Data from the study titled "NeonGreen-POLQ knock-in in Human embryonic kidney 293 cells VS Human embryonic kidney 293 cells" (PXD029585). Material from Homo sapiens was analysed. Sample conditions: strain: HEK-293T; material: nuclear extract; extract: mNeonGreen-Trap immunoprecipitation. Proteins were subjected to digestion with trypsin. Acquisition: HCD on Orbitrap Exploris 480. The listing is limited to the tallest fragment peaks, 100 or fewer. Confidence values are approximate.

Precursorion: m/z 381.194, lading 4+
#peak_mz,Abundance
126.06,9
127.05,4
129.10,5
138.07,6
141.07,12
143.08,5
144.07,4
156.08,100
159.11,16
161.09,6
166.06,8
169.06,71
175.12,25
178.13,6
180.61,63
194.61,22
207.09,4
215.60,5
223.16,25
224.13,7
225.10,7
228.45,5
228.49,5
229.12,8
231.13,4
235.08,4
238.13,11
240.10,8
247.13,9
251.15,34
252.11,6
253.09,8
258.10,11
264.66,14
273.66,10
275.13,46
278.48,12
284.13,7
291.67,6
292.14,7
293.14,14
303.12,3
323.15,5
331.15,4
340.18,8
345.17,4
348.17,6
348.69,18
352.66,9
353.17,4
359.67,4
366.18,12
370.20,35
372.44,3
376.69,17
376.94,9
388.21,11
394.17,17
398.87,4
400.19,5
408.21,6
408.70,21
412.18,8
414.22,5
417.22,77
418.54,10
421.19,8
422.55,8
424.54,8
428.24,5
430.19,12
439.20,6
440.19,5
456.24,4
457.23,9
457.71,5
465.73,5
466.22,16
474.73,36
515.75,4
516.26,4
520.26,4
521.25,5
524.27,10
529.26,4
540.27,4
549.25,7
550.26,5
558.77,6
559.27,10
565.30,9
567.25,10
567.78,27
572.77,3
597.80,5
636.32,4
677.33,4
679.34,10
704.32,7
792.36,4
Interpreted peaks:
- 175.12: y1+
- 291.67: y4++
- 348.69: y5++
- 417.22: y6++
- 278.48: y6+++
- 474.73: y7++
- 524.27: y8++
- 567.78: y9++
- 636.32: y10++
- 424.54: y10+++
- 251.15: b2+
- 388.21: b3+
- 194.61: b3++
- 238.13: b4++
- 345.17: b6++
- 428.24: y3-NH3+
- 565.30: y4-NH3+
- 679.34: y5-NH3+
- 340.18: y5-NH3++
- 408.70: y6-NH3++
- 465.73: y7-H2O++
- 466.22: y7-NH3++
- 515.75: y8-NH3++
- 558.77: y9-H2O++
- 559.27: y9-NH3++
- 370.20: b3-H2O+
- 229.12: b4-H2O++
- 223.16: a2+
- 376.69: parent-H2O++++
- 207.09: int HS-H2O
- 225.10: int HS
- 252.11: int HN
- 253.09: int DH
- 408.21: int HNR
- 376.94: parent-H2O++++ iso1
Likeliest peptide: HLHSVDHNHNRR
Confidence: very strong
Alternative assignments: none found
Modified residues: none | Formula: C62H96N28O18 | Theoretical neutral mass: 1520.7457 Da | Explained intensity: 43% | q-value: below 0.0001 | Protein: A-kinase anchor protein 8 (AKAP8, O43823) | Location: 498-509 | Protein's organism: Homo sapiens | Residues the ladder does not order: H1-L2, H9-R11